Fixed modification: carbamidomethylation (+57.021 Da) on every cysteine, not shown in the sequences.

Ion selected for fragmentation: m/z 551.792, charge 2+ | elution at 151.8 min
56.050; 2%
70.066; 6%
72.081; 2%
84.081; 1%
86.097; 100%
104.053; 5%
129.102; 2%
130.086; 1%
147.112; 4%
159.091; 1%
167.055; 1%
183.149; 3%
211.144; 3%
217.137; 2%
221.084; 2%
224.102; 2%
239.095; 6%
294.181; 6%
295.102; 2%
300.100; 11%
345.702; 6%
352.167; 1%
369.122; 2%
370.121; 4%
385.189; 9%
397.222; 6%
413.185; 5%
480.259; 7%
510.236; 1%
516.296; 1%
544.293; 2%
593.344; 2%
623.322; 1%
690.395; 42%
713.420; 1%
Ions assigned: 70.066: imm P | 84.081: imm K-NH3 | 86.097: imm L/I | 104.053: imm M | 129.102: y1-H2O+ | 130.086: y1-NH3+ | 147.112: y1+ | 159.091: imm W | 183.149: int(LP-CO) | 211.144: int(LP) | 294.181: y2+ | 300.100: b3+ | 345.702: y5++ | 385.189: a4+ | 397.222: int(PLW) | 413.185: b4+ | 480.259: y3+ | 510.236: b5+ | 544.293: int(PLWF) | 593.344: y4+ | 623.322: b6+ | 690.395: y5+
Candidates:
* (pyro)-QGMLPLWFK - high
PTMs: cyclisation to pyroglutamate on the N-terminus
Explained intensity: 89%
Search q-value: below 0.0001
Observed mass: 1101.569 Da
Residues the ladder does not order: Q1-M3

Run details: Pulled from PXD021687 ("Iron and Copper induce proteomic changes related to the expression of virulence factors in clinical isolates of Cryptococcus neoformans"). This one is from Cryptococcus neoformans VNI. Conditions of this sample: strain: clinical isolate 2807 (VNI); material: cytoplasmic protein extract of yeast cells; medium: minimal medium. The proteins were cleaved with trypsin. Instrument for these spectra: Q Exactive HF.